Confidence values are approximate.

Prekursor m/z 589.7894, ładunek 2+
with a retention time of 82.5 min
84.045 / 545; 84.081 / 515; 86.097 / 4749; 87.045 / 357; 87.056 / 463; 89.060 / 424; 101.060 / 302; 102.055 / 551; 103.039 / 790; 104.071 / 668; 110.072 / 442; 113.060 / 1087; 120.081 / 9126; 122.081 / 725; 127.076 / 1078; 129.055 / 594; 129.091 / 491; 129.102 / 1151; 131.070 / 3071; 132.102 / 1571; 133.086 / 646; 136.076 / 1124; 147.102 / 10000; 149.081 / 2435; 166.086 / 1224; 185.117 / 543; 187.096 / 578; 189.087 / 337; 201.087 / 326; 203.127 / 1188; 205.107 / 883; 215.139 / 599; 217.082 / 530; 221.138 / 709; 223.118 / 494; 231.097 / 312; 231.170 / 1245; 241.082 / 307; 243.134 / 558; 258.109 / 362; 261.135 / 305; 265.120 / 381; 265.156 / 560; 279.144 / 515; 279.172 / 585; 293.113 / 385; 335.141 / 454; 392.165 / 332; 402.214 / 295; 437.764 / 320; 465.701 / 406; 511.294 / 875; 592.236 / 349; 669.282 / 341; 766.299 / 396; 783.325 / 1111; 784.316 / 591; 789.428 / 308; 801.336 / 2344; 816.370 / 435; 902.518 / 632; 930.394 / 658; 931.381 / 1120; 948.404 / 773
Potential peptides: {"QEVGDGTNFVL": "90%"}
PTMs: none
Calculated monoisotopic mass: 1177.5615 Da
Intensity explained: 38%
Bond coverage: 4 of 10
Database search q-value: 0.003
Protein: T-complex protein 1 subunit theta (CCT8, P50990)
Protein positions: 95-105
Interpreted peaks:
84.045 / 545 = imm(E-H2O); 84.081 / 515 = none; 86.097 / 4749 = imm(L/I); 87.045 / 357 = none; 87.056 / 463 = imm(N); 89.060 / 424 = none; 101.060 / 302 = none; 102.055 / 551 = imm(E); 103.039 / 790 = none; 104.071 / 668 = none; 110.072 / 442 = none; 113.060 / 1087 = none; 120.081 / 9126 = imm(F); 122.081 / 725 = none; 127.076 / 1078 = none; 129.055 / 594 = none; 129.091 / 491 = none; 129.102 / 1151 = none; 131.070 / 3071 = none; 132.102 / 1571 = y1; 133.086 / 646 = none; 136.076 / 1124 = none; 147.102 / 10000 = none; 149.081 / 2435 = none; 166.086 / 1224 = none; 185.117 / 543 = none; 187.096 / 578 = none; 189.087 / 337 = none; 201.087 / 326 = none; 203.127 / 1188 = none; 205.107 / 883 = none; 215.139 / 599 = none; 217.082 / 530 = none; 221.138 / 709 = none; 223.118 / 494 = none; 231.097 / 312 = none; 231.170 / 1245 = y2; 241.082 / 307 = b2-NH3; 243.134 / 558 = none; 258.109 / 362 = b2; 261.135 / 305 = none; 265.120 / 381 = none; 265.156 / 560 = none; 279.144 / 515 = none; 279.172 / 585 = none; 293.113 / 385 = none; 335.141 / 454 = none; 392.165 / 332 = none; 402.214 / 295 = none; 437.764 / 320 = none; 465.701 / 406 = none; 511.294 / 875 = none; 592.236 / 349 = none; 669.282 / 341 = b7-H2O; 766.299 / 396 = none; 783.325 / 1111 = b8-H2O; 784.316 / 591 = b8-NH3; 789.428 / 308 = none; 801.336 / 2344 = b8; 816.370 / 435 = none; 902.518 / 632 = none; 930.394 / 658 = b9-H2O; 931.381 / 1120 = b9-NH3; 948.404 / 773 = b9

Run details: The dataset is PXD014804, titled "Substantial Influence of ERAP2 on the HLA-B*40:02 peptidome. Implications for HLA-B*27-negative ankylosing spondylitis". The sample comes from Homo sapiens. No enzymatic digestion preceded the measurement of these peptides. Setup: Q Exactive, HCD.